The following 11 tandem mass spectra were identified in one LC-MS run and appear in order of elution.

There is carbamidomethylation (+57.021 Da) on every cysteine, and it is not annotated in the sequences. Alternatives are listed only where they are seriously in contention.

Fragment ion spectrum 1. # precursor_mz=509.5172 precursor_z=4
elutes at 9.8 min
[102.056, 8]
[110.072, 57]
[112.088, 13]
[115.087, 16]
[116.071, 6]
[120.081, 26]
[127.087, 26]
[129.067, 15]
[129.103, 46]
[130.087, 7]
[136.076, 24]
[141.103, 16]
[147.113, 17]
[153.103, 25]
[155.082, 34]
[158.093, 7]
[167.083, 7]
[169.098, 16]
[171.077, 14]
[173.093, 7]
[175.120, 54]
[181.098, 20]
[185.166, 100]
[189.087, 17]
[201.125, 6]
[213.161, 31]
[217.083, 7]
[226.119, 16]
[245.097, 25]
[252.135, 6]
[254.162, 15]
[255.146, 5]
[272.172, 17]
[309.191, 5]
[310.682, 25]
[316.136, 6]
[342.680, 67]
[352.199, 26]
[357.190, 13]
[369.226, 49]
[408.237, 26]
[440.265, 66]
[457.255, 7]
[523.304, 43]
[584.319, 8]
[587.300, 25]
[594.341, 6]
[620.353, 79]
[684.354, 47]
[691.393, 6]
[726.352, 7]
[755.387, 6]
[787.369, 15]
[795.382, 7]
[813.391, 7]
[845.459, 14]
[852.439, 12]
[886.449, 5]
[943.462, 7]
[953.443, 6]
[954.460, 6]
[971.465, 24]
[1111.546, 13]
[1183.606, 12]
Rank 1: IVAERPGTNSTGPAPM[Oxidation]APPR
Certainty: fairly confident
Alternatives: n/a
Peak assignments: a2 at 185.166; y6-CH4SO at 620.353; y6++ at 342.680; y4 at 440.265; y1 at 175.120; y3 at 369.226; y6 at 684.354; y5-CH4SO at 523.304; b2 at 213.161; y3-NH3 at 352.199; y5 at 587.300; y6-CH4SO++ at 310.682; y2 at 272.172; GPA internal at 226.119; y2-H2O at 254.162; AER internal at 357.190; imm R-NH3 at 112.088; b12 at 1183.606; y8 at 852.439; imm E at 102.056; y1-NH3 at 158.093; y7-CH4SO at 691.393; APM[Oxidation] internal at 316.136; y7 at 755.387; y2-NH3 at 255.146

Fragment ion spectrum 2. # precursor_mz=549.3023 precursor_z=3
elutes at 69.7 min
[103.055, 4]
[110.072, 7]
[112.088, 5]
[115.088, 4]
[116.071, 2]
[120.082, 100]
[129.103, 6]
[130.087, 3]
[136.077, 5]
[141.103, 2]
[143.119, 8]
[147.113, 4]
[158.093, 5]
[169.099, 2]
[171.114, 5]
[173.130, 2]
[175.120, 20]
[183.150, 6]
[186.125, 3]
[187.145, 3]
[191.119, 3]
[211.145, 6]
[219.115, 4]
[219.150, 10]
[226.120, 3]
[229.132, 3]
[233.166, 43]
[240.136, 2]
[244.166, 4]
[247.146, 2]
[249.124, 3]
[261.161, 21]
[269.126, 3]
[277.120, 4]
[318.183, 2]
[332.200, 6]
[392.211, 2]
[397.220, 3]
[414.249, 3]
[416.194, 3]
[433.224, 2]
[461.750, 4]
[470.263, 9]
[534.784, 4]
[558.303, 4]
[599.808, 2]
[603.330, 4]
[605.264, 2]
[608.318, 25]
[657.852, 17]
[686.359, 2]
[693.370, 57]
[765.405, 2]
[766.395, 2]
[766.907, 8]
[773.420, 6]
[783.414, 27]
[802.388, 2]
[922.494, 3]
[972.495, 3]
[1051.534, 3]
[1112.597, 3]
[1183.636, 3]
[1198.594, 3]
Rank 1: LFAVFERPQGSPAAR
Certainty: confident
Alternatives: n/a
Peak assignments: imm F at 120.082; y13++ at 693.370; a2 at 233.166; y8 at 783.414; y11++ at 608.318; b2 at 261.161; y1 at 175.120; y12++ at 657.852; VF-CO internal at 219.150; y9++ at 470.263; y14++ at 766.907; AV-CO internal at 143.119; b3 at 332.200; imm R-NH3 at 112.088; y1-NH3 at 158.093; AV internal at 171.114; y10++ at 534.784; FE internal at 277.120; y9-NH3++ at 461.750; FA internal at 219.115; y6 at 558.303; FA-CO internal at 191.119; FE-CO internal at 249.124; y4 at 414.249; y9-NH3 at 922.494; PQ internal at 226.120; y10-NH3 at 1051.534; y11-NH3 at 1198.594; y4-NH3 at 397.220; y2-NH3 at 229.132; PA internal at 169.099; PA-CO internal at 141.103; VF internal at 247.146; FAV internal at 318.183; PAA internal at 240.136; y8-NH3 at 766.395; y11-NH3++ at 599.808; y8++ at 392.211; FER internal at 433.224; y7 at 686.359; y8-H2O at 765.405

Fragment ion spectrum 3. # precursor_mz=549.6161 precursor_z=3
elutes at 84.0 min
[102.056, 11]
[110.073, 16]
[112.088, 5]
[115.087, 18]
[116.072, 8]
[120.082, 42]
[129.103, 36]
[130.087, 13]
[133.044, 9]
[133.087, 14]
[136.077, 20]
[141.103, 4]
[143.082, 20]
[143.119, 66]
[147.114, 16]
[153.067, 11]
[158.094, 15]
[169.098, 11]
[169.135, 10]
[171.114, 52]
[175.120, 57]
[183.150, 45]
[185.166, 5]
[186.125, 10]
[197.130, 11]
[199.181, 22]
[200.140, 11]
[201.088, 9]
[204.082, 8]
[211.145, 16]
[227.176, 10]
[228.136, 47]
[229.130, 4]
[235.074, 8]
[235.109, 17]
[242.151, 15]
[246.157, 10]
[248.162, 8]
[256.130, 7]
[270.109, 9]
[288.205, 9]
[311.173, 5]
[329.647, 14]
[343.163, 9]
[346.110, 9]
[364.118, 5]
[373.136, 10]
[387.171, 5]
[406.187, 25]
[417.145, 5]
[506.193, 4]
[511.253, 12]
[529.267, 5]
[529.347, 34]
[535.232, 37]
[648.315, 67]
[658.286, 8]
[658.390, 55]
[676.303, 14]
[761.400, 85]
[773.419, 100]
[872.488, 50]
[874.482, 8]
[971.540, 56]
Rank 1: VAAAESM[Oxidation]PLLLECAR
Certainty: confident
Alternatives: n/a
Peak assignments: y6 at 761.400; y5 at 648.315; a2 at 143.119; y1 at 175.120; y8 at 971.540; b2 at 171.114; y4 at 535.232; y3 at 406.187; b3 at 242.151; y1-NH3 at 158.094; b7 at 676.303; b6-H2O at 511.253; imm E at 102.056; y2 at 246.157; imm C(cam) at 133.044; AAAE internal at 343.163; ESM[Oxidation]-H2O internal at 346.110; y7 at 874.482; b7-H2O at 658.286; b6 at 529.267; imm R-NH3 at 112.088; ESM[Oxidation] internal at 364.118; y2-NH3 at 229.130

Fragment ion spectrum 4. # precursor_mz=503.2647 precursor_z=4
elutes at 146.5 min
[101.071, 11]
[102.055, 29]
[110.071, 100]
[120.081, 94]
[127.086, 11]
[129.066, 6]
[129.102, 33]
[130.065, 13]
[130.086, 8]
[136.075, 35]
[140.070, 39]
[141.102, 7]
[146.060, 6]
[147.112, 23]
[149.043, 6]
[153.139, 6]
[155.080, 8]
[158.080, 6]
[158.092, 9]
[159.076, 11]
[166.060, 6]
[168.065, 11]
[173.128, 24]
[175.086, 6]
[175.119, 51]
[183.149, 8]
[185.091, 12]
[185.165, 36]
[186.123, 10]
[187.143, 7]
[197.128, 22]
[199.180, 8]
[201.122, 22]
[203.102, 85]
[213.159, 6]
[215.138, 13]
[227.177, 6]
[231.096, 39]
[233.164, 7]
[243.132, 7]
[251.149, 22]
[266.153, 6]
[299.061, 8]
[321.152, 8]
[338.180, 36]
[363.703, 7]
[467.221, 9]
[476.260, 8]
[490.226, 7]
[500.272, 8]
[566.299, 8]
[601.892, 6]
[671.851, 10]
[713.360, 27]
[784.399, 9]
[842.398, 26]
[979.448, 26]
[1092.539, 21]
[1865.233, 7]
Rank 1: TELVGPAHLIHEFVEYR
Certainty: confident
Alternatives: n/a
Peak assignments: imm H at 110.071; imm F at 120.081; a2 at 203.102; y1 at 175.119; b2 at 231.096; y2 at 338.180; LV-CO internal at 185.165; imm Y at 136.075; imm E at 102.055; y5 at 713.360; y7 at 979.448; y6 at 842.398; HL internal at 251.149; y8 at 1092.539; EL-CO internal at 215.138; GP-CO internal at 127.086; y10++ at 671.851; y13++ at 784.399; y1-NH3 at 158.092; y3 at 467.221; y2-NH3 at 321.152; b5 at 500.272; y4 at 566.299; GP internal at 155.080; y7++ at 490.226; EL internal at 243.132; LV internal at 213.159

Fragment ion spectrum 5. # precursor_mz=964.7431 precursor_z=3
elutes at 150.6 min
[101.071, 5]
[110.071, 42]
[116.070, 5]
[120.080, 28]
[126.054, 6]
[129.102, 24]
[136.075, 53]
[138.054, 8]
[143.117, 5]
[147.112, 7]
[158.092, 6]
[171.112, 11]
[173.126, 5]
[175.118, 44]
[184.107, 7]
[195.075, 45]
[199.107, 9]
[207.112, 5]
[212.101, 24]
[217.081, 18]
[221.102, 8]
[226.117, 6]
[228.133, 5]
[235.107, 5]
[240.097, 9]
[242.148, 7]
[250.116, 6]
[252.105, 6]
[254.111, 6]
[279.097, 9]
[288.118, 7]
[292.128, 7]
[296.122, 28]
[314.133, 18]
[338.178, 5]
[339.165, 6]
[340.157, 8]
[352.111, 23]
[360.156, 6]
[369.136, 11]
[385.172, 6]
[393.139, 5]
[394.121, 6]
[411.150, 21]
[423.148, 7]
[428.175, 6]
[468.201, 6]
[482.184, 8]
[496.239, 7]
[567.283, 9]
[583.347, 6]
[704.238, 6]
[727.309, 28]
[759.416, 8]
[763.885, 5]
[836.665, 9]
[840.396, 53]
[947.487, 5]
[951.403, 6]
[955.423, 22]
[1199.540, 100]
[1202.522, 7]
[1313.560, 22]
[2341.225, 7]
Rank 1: NPTDAYQLNYDM[Oxidation]HNPFDICAASYR
Certainty: fairly confident
Alternatives: n/a
Peak assignments: y10 at 1199.540; imm Y at 136.075; y7 at 840.396; b2-NH3 at 195.075; y1 at 175.118; imm H at 110.071; b3-NH3 at 296.122; y6 at 727.309; imm F at 120.080; b2 at 212.101; y8 at 955.423; b4-NH3 at 411.150; TD internal at 217.081; PTD internal at 314.133; PT-CO internal at 171.112; y5 at 567.283; YD internal at 279.097; PT internal at 199.107; b5-NH3 at 482.184; QL internal at 242.148; YQ internal at 292.128; TDA internal at 288.118; a2 at 184.107; HN internal at 252.105; y1-NH3 at 158.092; b4 at 428.175; LN internal at 228.133; AY-CO internal at 207.112; y2 at 338.178; NYD internal at 393.139; AY internal at 235.107; imm Q at 101.071

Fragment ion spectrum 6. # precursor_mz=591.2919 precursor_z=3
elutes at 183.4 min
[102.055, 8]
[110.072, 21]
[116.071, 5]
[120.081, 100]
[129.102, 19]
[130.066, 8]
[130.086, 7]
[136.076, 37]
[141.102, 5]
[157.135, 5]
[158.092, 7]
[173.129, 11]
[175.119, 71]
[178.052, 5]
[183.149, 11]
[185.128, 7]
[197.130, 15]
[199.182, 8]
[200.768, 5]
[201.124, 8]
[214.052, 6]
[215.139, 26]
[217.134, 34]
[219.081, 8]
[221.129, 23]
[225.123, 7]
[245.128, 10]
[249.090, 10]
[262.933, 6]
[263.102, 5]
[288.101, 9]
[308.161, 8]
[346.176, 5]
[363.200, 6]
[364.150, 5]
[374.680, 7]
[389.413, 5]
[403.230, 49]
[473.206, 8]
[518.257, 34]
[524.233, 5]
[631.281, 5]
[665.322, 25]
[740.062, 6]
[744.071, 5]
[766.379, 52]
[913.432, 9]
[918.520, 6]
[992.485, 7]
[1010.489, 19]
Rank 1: ELTM[Oxidation]ASLPFTFDVER
Certainty: confident
Alternatives: n/a
Peak assignments: imm F at 120.081; y1 at 175.119; y6 at 766.379; y3 at 403.230; PF-CO internal at 217.134; y4 at 518.257; a2 at 215.139; y5 at 665.322; y8 at 1010.489; SL-CO internal at 173.129; TM[Oxidation] internal at 249.090; PF internal at 245.128; y7 at 913.432; a1 at 102.055; M[Oxidation]A internal at 219.081; b4-H2O at 473.206; SL internal at 201.124; y8-H2O at 992.485; b2-H2O at 225.123; y1-NH3 at 158.092; y6-H2O++ at 374.680; FD internal at 263.102; b6-H2O at 631.281; PFT internal at 346.176; TFD internal at 364.150

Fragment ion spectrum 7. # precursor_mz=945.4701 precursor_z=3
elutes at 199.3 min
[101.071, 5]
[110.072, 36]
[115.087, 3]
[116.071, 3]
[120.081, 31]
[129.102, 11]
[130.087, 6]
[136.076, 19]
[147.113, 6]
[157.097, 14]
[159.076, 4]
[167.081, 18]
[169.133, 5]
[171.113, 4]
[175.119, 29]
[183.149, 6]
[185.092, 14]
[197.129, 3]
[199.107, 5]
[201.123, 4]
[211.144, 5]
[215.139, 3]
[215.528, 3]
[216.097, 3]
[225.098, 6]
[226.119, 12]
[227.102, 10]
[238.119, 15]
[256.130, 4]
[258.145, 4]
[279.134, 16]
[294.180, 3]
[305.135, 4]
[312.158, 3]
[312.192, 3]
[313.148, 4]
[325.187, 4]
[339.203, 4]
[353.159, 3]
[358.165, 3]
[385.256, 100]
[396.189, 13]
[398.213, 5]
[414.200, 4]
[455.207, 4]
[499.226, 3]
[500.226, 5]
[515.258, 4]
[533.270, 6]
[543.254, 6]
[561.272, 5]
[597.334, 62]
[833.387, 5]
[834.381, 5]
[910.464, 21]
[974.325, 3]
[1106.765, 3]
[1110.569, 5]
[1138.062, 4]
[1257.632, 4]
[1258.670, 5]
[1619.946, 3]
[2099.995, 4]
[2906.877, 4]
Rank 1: PSAGTFPELDSPQLHFSLPTDPDPIR
Certainty: fairly confident
Alternatives: n/a
Peak assignments: y3 at 385.256; y5 at 597.334; imm H at 110.072; imm F at 120.081; y1 at 175.119; y8 at 910.464; b2-H2O at 167.081; b3-H2O at 238.119; b2 at 185.092; a2 at 157.097; b5-H2O at 396.189; PQ internal at 226.119; PE internal at 227.102; LP-CO internal at 183.149; b6-H2O at 543.254; a6 at 533.270; y10 at 1110.569; b6 at 561.272; LP internal at 211.144; PT internal at 199.107; imm Q at 101.071; SA internal at 159.076; y11 at 1257.632; b3 at 256.130; b4 at 313.148; b5 at 414.200; PT-CO internal at 171.113; PQL internal at 339.203; SL internal at 201.123; LPT-H2O internal at 294.180; SAG internal at 216.097; LPT internal at 312.192

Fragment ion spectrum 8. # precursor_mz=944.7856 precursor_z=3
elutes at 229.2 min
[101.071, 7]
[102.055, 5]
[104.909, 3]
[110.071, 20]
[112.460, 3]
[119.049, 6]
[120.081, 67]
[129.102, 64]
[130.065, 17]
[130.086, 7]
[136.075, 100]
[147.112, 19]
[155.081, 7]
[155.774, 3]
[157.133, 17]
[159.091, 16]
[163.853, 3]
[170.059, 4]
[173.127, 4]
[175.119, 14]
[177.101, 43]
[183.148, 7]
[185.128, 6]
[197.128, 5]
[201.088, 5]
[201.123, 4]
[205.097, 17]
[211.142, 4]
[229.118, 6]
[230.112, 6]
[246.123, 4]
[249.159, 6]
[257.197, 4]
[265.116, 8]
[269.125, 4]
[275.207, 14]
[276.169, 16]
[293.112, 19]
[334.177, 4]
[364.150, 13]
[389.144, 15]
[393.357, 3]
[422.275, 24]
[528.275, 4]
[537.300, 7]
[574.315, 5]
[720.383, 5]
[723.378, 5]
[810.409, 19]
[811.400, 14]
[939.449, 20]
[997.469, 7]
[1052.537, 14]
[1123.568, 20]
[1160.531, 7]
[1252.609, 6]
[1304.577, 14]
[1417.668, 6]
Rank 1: GFLDALDHAGYSGLYEAIESWDFKK
Certainty: confident
Alternatives: n/a
Peak assignments: imm Y at 136.075; imm F at 120.081; y1-H2O at 129.102; a2 at 177.101; y3 at 422.275; y9 at 1123.568; y7 at 939.449; imm H at 110.071; YE internal at 293.112; y6 at 810.409; y1 at 147.112; b2 at 205.097; AL-CO internal at 157.133; FK internal at 276.169; imm W at 159.091; SWD internal at 389.144; b13 at 1304.577; y8 at 1052.537; y2 at 275.207; YEA internal at 364.150; YE-CO internal at 265.116; b10 at 997.469; y4 at 537.300; y1-NH3 at 130.086; b11 at 1160.531; AL internal at 185.128; b14 at 1417.668; y10 at 1252.609; LD internal at 229.118; imm E at 102.055; EA internal at 201.088; y5 at 723.378; GLY internal at 334.177; y2-H2O at 257.197; LD-CO internal at 201.123

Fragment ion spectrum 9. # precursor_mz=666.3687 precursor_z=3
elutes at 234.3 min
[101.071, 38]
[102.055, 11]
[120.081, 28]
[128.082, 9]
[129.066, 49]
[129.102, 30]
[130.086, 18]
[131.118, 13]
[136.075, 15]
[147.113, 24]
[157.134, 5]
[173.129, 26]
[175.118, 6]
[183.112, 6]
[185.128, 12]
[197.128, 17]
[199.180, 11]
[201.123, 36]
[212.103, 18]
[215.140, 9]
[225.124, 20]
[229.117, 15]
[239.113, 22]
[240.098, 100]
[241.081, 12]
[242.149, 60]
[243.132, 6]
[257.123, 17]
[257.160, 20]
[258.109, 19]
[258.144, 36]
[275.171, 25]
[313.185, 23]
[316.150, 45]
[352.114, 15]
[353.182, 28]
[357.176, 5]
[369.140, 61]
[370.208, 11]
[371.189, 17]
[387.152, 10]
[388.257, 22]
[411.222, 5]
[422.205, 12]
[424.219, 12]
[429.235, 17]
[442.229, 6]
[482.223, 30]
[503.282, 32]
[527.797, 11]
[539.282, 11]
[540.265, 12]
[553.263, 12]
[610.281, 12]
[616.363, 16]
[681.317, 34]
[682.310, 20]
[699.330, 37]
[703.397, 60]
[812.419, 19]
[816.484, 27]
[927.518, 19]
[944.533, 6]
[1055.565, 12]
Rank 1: EQELQALIQQLSIDLQK
Certainty: confident
Alternatives: n/a
Peak assignments: b2-H2O at 240.098; b3-H2O at 369.140; y6 at 703.397; LQ internal at 242.149; SID internal at 316.150; imm Q at 101.071; b6 at 699.330; y2-NH3 at 258.144; LS internal at 201.123; b6-H2O at 681.317; y4 at 503.282; b4-H2O at 482.223; y1-H2O at 129.102; y7 at 816.484; LS-CO internal at 173.129; y2 at 275.171; y1 at 147.113; LQA internal at 313.185; y3 at 388.257; y2-H2O at 257.160; EL-H2O internal at 225.124; b6-NH3 at 682.310; b7 at 812.419; b2 at 258.109; y8-NH3 at 927.518; y1-NH3 at 130.086; LSID internal at 429.235; QQ internal at 257.123; y5 at 616.363; ID internal at 229.117; AL internal at 185.128; y9-NH3 at 1055.565; b5-H2O at 610.281; b2-NH3 at 241.081; a1 at 102.055; y9-H2O++ at 527.797; IQQ internal at 370.208; b3 at 387.152; EL-CO internal at 215.140; EL internal at 243.132; LS-H2O internal at 183.112; y8 at 944.533; ELQA internal at 442.229; AL-CO internal at 157.134; DLQ internal at 357.176

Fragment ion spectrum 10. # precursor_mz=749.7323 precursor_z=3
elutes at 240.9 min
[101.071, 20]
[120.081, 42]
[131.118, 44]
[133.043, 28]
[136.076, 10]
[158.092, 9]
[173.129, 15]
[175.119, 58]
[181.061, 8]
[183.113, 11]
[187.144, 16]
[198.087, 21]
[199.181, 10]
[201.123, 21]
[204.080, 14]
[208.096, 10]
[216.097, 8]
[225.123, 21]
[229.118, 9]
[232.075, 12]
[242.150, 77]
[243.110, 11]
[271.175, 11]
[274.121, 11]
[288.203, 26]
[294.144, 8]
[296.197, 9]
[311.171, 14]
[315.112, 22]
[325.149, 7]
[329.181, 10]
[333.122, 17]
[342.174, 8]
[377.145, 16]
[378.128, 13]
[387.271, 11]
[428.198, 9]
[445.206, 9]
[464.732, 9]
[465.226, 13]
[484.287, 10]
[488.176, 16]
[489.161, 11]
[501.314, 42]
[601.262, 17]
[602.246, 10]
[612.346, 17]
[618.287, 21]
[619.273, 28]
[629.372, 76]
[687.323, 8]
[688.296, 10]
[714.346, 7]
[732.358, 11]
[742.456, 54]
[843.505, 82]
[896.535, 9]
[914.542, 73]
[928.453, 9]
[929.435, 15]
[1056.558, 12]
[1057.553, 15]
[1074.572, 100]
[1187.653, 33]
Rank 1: IQFN[Deamidated]DLQSLLCATLQNVLR
Certainty: fairly confident
Alternatives: n/a
Peak assignments: y9 at 1074.572; y7 at 843.505; b2 at 242.150; y5 at 629.372; y8 at 914.542; y1 at 175.119; y6 at 742.456; y4 at 501.314; imm F at 120.081; y10 at 1187.653; imm C(cam) at 133.043; b5 at 619.273; y2 at 288.203; CAT-H2O internal at 315.112; b2-NH3 at 225.123; QS-H2O internal at 198.087; SL internal at 201.123; imm Q at 101.071; CAT internal at 333.122; y5-NH3 at 612.346; b5-H2O at 601.262; b8-H2O at 929.435; y9-NH3 at 1057.553; SL-CO internal at 173.129; LQS-H2O internal at 311.171; CA-CO internal at 204.080; FN[Deamidated]D internal at 378.128; CA internal at 232.075; y9-H2O at 1056.558; y2-NH3 at 271.175; y3 at 387.271; b6 at 732.358; QN internal at 243.110; LC internal at 274.121; SL-H2O internal at 183.113; y4-NH3 at 484.287; LQS internal at 329.181; b5-NH3 at 602.246; y1-NH3 at 158.092; y8-H2O at 896.535; DL internal at 229.118; QNV internal at 342.174; QS internal at 216.097; b6-H2O at 714.346

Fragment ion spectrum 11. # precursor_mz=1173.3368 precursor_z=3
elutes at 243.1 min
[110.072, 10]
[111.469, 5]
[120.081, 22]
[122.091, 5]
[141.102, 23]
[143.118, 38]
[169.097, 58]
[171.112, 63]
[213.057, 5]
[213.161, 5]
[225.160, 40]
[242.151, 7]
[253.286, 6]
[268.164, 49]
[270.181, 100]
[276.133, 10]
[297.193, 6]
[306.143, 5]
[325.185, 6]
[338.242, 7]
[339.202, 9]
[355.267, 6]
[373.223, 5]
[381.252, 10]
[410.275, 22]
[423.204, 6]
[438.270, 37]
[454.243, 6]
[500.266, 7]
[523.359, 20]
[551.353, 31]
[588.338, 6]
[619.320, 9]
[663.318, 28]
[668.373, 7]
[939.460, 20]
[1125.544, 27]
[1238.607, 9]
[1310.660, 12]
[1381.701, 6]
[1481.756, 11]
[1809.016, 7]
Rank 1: GLVLPAVLGITFGAFLIGALLTAALWYIYSHTR
Certainty: fairly confident
Alternatives: n/a
Peak assignments: b3 at 270.181; b2 at 171.112; PA internal at 169.097; PAV internal at 268.164; a2 at 143.118; PAVLG internal at 438.270; b6 at 551.353; y5 at 663.318; y8 at 1125.544; PA-CO internal at 141.102; imm F at 120.081; a6 at 523.359; y7 at 939.460; y12 at 1481.756; imm H at 110.072; FGA internal at 276.133; IGA internal at 242.151; FGAF internal at 423.204; LV internal at 213.161; TFG internal at 306.143

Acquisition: Organism: Homo sapiens. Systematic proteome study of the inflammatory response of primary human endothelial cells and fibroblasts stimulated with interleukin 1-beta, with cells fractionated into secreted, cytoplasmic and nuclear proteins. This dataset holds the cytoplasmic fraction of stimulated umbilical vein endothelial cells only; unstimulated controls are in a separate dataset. Sample conditions: strain: HUVEC (primary human umbilical vein endothelial cells); material: endothelial cells; treatment: interleukin 1-beta; extract: cytoplasmic fraction; method: Q Exactive, data-dependent acquisition, label-free. Proteolysis was carried out with trypsin. The technique used to fragment the peptides was HCD.